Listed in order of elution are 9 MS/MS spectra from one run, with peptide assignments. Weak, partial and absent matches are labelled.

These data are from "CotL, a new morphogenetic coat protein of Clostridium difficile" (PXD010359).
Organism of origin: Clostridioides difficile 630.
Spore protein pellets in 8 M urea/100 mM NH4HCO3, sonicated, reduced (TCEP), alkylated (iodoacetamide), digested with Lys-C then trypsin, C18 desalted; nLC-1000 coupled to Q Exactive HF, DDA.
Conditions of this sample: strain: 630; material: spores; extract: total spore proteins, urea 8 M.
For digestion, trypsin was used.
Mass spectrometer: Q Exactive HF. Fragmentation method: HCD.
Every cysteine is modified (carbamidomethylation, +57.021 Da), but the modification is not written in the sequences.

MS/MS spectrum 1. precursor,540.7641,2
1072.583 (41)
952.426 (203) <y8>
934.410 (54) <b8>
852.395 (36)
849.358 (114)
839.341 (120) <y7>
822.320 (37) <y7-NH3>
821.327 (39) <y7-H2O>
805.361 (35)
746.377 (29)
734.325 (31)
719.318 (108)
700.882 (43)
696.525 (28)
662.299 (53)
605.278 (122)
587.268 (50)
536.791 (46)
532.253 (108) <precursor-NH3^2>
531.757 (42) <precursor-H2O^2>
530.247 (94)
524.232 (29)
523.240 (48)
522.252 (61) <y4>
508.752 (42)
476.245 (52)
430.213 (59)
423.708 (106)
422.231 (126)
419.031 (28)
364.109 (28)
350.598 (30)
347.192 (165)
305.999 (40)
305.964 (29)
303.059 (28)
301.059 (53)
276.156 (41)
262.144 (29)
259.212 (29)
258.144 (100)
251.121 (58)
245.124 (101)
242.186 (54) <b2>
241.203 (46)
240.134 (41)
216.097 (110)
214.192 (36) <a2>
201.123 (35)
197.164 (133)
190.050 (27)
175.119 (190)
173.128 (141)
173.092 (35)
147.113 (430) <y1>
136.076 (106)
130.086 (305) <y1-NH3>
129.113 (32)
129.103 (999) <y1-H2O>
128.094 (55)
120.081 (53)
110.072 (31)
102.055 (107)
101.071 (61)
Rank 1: KIDSDDLM(ox)K [toss-up]
Neutral mass: 1079.514 Da

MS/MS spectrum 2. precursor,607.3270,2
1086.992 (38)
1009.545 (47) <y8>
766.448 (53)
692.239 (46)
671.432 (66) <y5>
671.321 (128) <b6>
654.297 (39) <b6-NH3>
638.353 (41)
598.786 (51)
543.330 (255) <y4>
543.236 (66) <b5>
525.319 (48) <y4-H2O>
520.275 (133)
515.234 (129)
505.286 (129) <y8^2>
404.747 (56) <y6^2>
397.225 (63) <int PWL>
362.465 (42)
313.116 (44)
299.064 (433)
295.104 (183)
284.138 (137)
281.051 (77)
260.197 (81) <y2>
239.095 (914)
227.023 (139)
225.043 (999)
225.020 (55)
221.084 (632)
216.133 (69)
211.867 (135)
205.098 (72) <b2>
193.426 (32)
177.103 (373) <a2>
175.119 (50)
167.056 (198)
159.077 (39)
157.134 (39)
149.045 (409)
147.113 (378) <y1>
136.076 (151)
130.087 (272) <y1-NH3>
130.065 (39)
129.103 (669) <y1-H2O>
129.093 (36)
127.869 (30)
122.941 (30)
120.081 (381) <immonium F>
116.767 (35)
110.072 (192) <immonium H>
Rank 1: GFSNHKPWLK [very likely]
Elemental formula: C58H84N16O13 | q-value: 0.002 | Neutral mass: 1212.639 Da

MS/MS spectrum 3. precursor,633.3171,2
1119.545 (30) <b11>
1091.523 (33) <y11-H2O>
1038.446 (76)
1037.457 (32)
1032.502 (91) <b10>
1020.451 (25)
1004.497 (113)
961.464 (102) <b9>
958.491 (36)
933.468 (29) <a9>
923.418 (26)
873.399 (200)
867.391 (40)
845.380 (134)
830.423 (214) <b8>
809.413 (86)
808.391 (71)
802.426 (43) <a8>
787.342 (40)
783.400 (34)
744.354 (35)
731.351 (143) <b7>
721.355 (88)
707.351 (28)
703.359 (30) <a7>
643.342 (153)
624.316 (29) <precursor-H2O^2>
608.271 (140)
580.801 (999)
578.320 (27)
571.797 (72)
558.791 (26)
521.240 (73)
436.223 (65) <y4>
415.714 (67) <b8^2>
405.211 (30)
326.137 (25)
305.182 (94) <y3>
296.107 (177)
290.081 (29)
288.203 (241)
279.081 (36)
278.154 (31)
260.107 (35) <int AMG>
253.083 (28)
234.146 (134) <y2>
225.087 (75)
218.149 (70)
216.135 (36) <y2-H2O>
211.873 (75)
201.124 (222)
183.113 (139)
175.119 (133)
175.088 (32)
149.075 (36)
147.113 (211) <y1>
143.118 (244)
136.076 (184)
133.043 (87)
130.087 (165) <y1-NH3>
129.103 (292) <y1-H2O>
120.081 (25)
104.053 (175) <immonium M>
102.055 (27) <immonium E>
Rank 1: REAMGSVVMASK [toss-up]
Neutral mass: 1264.620 Da
Likely also present: EVDNSLSGGEMK/2 at m/z 633.29, with y2 278.154, y5 521.240, y6 608.271, y7 721.355, y8 808.391, y10 1037.457

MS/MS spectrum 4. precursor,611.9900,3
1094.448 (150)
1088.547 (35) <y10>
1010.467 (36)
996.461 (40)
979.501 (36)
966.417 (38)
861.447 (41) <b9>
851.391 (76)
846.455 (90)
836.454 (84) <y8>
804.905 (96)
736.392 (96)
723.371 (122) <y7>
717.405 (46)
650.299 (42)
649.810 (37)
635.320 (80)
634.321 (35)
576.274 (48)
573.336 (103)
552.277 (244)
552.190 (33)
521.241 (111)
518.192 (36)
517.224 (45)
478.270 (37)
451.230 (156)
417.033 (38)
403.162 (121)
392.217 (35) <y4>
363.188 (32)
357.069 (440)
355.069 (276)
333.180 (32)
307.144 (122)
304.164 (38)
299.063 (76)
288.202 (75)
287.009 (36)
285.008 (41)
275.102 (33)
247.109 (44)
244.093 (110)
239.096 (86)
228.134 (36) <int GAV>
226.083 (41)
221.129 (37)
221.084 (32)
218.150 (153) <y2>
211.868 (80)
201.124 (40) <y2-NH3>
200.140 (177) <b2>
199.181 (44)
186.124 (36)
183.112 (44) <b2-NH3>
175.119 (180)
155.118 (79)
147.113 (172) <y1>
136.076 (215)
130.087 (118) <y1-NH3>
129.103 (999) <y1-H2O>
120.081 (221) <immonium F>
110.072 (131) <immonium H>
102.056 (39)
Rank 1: KAATFGAVDHLSLMSSAK [very likely]
Elemental formula: C80H132N22O25S | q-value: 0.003 | Neutral mass: 1832.948 Da

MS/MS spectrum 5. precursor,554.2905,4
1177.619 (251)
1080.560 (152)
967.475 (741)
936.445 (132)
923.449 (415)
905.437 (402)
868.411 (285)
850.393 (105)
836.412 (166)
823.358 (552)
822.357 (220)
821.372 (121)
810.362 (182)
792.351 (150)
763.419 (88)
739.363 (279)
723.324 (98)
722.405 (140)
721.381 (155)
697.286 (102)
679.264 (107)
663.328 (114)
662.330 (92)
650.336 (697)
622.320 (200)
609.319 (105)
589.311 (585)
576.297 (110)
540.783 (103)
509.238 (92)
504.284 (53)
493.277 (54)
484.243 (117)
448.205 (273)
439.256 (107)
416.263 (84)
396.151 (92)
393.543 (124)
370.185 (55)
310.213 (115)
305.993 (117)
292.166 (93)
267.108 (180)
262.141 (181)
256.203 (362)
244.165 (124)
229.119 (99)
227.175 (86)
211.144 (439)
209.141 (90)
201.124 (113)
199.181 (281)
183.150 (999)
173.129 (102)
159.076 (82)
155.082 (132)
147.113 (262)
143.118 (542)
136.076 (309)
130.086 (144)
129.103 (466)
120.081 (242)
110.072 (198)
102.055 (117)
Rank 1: unknown
Neutral mass: 2213.133 Da

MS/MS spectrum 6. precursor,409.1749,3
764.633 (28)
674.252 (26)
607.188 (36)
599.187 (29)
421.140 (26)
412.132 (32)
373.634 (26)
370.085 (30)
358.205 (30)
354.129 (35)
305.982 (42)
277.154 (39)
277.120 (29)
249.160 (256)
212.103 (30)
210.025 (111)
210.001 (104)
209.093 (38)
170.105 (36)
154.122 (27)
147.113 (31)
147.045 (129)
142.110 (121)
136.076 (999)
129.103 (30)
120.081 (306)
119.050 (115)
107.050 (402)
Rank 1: none found
Neutral mass: 1224.503 Da

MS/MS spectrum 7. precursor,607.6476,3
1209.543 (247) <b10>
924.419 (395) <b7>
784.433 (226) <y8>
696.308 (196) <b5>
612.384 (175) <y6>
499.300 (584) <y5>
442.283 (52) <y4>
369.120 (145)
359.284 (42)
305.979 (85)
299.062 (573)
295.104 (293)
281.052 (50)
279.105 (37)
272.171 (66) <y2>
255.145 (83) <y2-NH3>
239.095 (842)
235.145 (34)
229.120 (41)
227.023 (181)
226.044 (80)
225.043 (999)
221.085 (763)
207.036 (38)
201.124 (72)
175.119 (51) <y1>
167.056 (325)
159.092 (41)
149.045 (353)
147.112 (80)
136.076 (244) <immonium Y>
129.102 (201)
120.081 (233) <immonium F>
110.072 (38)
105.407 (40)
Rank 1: YRFNDLDLGDIGGLPR [near certain]
Elemental formula: C81H125N23O25 | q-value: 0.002 | Neutral mass: 1819.921 Da

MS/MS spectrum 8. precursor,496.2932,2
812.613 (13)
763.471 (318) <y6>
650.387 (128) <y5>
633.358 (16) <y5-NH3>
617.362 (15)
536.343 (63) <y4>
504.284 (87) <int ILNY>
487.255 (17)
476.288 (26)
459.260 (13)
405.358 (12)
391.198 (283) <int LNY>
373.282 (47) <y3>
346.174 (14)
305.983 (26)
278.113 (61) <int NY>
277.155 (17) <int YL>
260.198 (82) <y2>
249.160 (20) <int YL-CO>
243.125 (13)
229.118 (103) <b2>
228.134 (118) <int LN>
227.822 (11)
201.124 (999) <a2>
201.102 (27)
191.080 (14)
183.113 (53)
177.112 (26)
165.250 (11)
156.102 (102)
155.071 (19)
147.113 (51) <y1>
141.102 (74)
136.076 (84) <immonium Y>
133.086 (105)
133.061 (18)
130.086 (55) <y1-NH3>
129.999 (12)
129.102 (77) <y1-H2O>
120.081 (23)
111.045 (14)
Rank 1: DILNYLLK [near certain]
Elemental formula: C47H78N10O13 | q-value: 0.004 | Neutral mass: 990.572 Da

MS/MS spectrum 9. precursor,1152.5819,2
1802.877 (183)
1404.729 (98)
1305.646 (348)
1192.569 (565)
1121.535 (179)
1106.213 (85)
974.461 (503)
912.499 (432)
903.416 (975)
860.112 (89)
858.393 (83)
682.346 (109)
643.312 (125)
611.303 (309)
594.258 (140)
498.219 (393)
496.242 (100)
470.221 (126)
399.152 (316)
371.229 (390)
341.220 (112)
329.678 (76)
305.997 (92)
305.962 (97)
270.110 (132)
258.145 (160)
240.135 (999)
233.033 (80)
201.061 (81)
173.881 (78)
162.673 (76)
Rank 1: unassigned
Neutral mass: 2303.149 Da